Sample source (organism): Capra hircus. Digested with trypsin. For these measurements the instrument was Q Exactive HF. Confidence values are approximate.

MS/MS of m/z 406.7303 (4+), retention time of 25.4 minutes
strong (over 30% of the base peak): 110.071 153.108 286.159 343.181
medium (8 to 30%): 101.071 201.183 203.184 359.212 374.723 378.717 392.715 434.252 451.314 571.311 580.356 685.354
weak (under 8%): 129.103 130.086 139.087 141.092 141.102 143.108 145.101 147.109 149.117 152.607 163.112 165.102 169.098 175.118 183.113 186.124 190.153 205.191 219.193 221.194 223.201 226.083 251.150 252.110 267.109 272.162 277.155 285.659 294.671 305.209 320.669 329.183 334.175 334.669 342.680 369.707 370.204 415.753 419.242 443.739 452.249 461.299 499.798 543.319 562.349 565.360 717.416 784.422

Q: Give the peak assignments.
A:
m/z 451.314: y1
m/z 565.360: y2
m/z 434.252: b1
m/z 571.311: b2
m/z 286.159: b2++
m/z 685.354: b3
m/z 343.181: b3++
m/z 784.422: b4
m/z 392.715: b4++
m/z 277.155: b2-H2O++
m/z 334.175: b3-H2O++
m/z 334.669: b3-NH3++
m/z 543.319: a2
m/z 252.110: internal HN
m/z 101.071: immonium Q
m/z 110.071: immonium H
m/z 305.209: cleaved tag

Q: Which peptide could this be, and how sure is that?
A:
  (+304.21)-EHNVFQNK(+304.21)	high, 99%

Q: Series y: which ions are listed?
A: y1 and y2.

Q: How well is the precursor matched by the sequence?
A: Theory gives m/z 406.7320; the error is then -4.3 ppm.